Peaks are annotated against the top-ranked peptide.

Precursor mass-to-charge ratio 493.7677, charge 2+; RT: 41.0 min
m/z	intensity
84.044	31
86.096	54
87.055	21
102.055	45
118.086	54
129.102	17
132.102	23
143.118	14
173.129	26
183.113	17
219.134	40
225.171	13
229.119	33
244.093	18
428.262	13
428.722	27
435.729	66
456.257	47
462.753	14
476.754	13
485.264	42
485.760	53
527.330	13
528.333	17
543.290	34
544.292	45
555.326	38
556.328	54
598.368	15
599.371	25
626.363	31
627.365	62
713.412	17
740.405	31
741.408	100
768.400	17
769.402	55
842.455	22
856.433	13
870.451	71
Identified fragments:
118.086,y1 +V
456.257,b4
555.326,b5 +V
626.363,b6 +A
740.405,b7 +N
229.119,y2-18
428.262,a4
527.330,a5
598.368,a6
84.044,immonium E-18
86.096,immonium L/I
87.055,immonium N
102.055,immonium E
Hits:
- RLGEVANEV, probability 99%
Modified residues: none
Chemical formula: C41H71N13O15
Theoretical neutral mass: 985.5193 Da
Precursor error: +1.6 ppm
Bond coverage: 5 of 8
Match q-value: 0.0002
Protein: Golgi-associated RAB2 interactor protein 5A (GARIN5A, Q6IPT2)
Position in protein: 139-147
Protein's organism: Homo sapiens
Measured neutral mass: 985.521 Da
Order not fixed by the main ion series: R1-E4

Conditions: The sample comes from Homo sapiens. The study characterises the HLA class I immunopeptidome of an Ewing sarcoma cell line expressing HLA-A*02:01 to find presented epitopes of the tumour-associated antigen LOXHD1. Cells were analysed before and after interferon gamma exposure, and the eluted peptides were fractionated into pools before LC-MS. The peptides were not produced by a protease digestion step. Mass spectrometer Orbitrap Fusion, fragmentation HCD.